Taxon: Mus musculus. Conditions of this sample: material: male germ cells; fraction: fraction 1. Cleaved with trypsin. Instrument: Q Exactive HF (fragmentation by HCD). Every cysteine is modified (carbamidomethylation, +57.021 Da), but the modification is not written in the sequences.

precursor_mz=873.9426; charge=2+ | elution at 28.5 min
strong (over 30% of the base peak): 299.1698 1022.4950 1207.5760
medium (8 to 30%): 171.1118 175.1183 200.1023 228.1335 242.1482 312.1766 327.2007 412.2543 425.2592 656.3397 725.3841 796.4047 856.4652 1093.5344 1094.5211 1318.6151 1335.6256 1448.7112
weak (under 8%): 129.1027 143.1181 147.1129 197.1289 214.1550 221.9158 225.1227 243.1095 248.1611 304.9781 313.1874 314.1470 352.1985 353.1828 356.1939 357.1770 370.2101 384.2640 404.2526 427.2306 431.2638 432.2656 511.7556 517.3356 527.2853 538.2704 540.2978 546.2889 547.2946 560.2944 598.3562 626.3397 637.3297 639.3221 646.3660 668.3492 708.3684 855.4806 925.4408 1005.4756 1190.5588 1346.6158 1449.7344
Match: VAQLQNAPEQQDLHR (very high, 99%)
Chemical formula: C73H119N25O25 | Calculated monoisotopic mass: 1745.8809 Da | Error: -5.9 ppm | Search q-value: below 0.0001 | Protein: Testis-expressed protein 19.2 (Tex19.2, Q9D5S1) | Precursor neutral mass: 1745.871 Da | Order not fixed by the main ion series: V1-A2, Q11-D12
Peak assignments: 143.1181 -> a2 | 171.1118 -> b2 | 175.1183 -> y1 | 200.1023 -> AQ internal | 214.1550 -> QL-CO internal | 242.1482 -> QL internal | 243.1095 -> QN internal | 299.1698 -> b3 | 312.1766 -> y2 | 313.1874 -> AQL internal | 314.1470 -> QNA internal | 356.1939 -> LQN internal | 357.1770 -> QDL internal | 412.2543 -> b4 | 425.2592 -> y3 | 427.2306 -> LQNA internal | 511.7556 -> y8++ | 538.2704 -> y9-H2O++ | 637.3297 -> b6-NH3 | 668.3492 -> y5 | 708.3684 -> b7-NH3 | 725.3841 -> b7 | 796.4047 -> y6 | 925.4408 -> y7 | 1005.4756 -> y8-NH3 | 1022.4950 -> y8 | 1093.5344 -> y9 | 1190.5588 -> b11-NH3 | 1207.5760 -> y10 | 1318.6151 -> y11-NH3 | 1335.6256 -> y11 | 1448.7112 -> y12